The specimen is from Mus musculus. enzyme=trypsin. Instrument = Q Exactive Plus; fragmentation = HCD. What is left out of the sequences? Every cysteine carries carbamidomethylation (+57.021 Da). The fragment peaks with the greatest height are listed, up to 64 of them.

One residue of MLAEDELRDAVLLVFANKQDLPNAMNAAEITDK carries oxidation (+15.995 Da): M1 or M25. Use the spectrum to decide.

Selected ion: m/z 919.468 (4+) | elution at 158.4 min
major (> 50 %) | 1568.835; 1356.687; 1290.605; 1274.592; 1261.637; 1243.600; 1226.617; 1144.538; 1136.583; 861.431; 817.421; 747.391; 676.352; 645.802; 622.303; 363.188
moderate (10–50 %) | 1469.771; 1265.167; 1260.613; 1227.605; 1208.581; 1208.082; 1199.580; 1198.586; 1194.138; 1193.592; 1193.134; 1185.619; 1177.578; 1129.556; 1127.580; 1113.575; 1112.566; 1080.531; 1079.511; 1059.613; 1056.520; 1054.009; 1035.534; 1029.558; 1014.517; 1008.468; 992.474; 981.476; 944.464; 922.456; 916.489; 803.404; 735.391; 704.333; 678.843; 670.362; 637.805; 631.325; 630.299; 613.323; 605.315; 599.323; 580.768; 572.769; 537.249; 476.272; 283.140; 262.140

The peptide is MLAEDELRDAVLLVFANKQDLPNAM(ox)NAAEITDK, with the modification on M25. For b20²⁺ at 1136.583, b11 at 1243.600 and b12 at 1356.687, M25 gives a match and placement on M1 gives none.

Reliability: almost certain, 99%
Fragment ions: 262.14 [y2], 363.19 [y3], 476.27 [y4], 605.32 [y5], 676.35 [y6], 747.39 [y7], 861.43 [y8], 1008.47 [y9], 1079.51 [y10], 1290.61 [y12], 645.80 [y12²⁺], 630.30 [y17³⁺], 1054.01 [y19²⁺], 537.25 [b9²⁺], 1144.54 [b10], 572.77 [b10²⁺], 1243.60 [b11], 622.30 [b11²⁺], 1356.69 [b12], 678.84 [b12²⁺], 1469.77 [b13], 735.39 [b13²⁺], 1568.84 [b14], 1136.58 [b20²⁺], 1193.13 [b21²⁺], 944.46 [y9-CH4SO], 1129.56 [y11-CH4SO], 1127.58 [b20-H2O²⁺], 283.14 [internal PNA]